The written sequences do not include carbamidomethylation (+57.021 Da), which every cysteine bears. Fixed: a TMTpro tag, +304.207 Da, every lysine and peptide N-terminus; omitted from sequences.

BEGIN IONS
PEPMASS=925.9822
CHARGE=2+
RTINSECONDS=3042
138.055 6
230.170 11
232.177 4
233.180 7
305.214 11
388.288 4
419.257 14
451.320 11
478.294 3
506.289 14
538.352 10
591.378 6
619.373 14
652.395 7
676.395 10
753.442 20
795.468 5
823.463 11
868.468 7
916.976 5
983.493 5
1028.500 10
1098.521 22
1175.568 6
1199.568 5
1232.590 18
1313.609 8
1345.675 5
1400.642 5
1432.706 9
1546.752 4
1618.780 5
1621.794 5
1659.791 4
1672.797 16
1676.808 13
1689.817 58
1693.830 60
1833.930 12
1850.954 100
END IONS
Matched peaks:
451.320 y1
538.352 y2
652.395 y3
753.442 y4
868.468 y5
1028.500 y6
1175.568 y7
1232.590 y8
1345.675 y9
1432.706 y10
419.257 b1
506.289 b2
619.373 b3
676.395 b4
823.463 b5
983.493 b6
1098.521 b7
1199.568 b8
1313.609 b9
1400.642 b10
478.294 a2
591.378 a3
795.468 a5
916.976 p-18^2+
1850.954 p
305.214 cleaved tag
Top candidate: NSLGFCDTNSK [firm, 99%]
PTMs: only the fixed ones
Elemental formula: C66[13C]14H129N17[15N]4O26S
Mass error: +0.5 ppm
Share of listed intensity explained: 62%
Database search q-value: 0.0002
Organism: Rattus norvegicus
Observed mass: 1849.950 Da
Residues the ladder does not order: none

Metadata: This one is from Rattus norvegicus. Recorded for this sample: material: hippocampus; time: aged (70 weeks old at start); tmt mix: ethanol gavage and water gavage rats; fraction: 17. Protein digestion was performed with trypsin. Source instrument: Q Exactive HF.